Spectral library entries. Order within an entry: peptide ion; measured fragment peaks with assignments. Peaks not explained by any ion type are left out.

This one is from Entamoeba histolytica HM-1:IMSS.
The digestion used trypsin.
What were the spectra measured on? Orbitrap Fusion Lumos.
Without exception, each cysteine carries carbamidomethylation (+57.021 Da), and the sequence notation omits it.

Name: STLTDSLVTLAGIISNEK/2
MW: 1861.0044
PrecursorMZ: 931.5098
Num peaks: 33
171.076 10 b2-H2O
189.087 13 b2
215.139 12 internal TL
276.155 7 y2
284.160 31 b3-H2O
302.171 7 b3
304.114 8 internal TDS
312.155 7 internal LTD-H2O
330.166 7 internal LTD
385.208 8 b4-H2O
390.199 17 y3
403.219 13 b4
417.197 10 internal LTDS
477.230 59 y4
500.235 10 b5-H2O
518.246 8 b5
587.267 13 b6-H2O
590.314 44 y5
605.277 11 b6
700.349 15 b7-H2O
703.399 9 y6
718.361 9 b7
760.419 66 y7
799.421 6 b8-H2O
831.456 67 y8
900.465 7 b9-H2O
944.540 32 y9
1045.587 100 y10
1144.656 78 y11
1257.740 20 y12
1344.772 19 y13
1459.798 18 y14
1560.849 16 y15
Match confidence: secure

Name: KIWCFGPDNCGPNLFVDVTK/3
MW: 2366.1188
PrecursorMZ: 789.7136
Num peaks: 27
201.124 29 internal VT
212.103 39 internal PN
213.087 22 internal PD
242.187 21 b2
248.161 68 y2
325.188 19 internal PNL
327.131 17 internal PDN
347.118 26 internal WC
347.229 29 y3
362.171 15 internal FVD
384.153 18 internal GPDN
428.266 27 b3
462.257 56 y4
494.188 18 internal WCF
516.790 34 y9++
561.325 55 y5
588.299 22 b4
708.393 100 y6
735.365 27 b5
792.386 34 b6
821.478 44 y7
935.522 26 y8
1004.467 22 b8
1032.574 68 y9
1089.596 65 y10
1118.509 28 b9
1335.559 16 b11
Match confidence: secure

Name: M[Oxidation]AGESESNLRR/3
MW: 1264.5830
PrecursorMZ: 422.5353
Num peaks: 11
175.119 37 y1
191.085 16 a2
323.193 21 y5++
387.715 25 y6++
401.203 13 parent-CH4SO+++
416.863 20 parent-NH3+++
431.230 17 y7++
495.753 17 y8++
524.262 100 y9++
559.783 45 y10++
844.422 13 y7-NH3
Match confidence: secure

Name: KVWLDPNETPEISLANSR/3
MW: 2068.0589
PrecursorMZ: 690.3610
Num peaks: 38
159.091 5 imm(W)
173.129 4 internal IS-CO
175.119 5 y1
199.108 22 internal TP
201.123 4 internal IS
212.103 9 internal PN
227.103 39 internal PE
228.170 4 b2
340.187 9 internal PEI
341.145 13 internal PNE
376.194 7 y3
414.250 5 b3
415.199 4 internal WLD
427.218 3 internal PEIS
442.194 8 internal PNET
447.231 27 y4
456.174 4 internal DPNE
484.762 6 y9-H2O++
491.753 3 b8++
493.767 27 y9++
527.334 10 b4
560.315 18 y5
624.350 3 b5-H2O
642.361 33 b5
647.347 67 y6
760.430 46 y7
853.456 16 b7
871.465 5 y8-H2O
889.474 23 y8
968.517 4 y9-H2O
969.506 4 y9-NH3
982.498 18 b8
986.525 100 y9
1065.535 6 b9-H2O
1083.546 21 b9
1087.572 5 y10
1309.643 6 b11
1310.645 6 b11 iso1
Match confidence: secure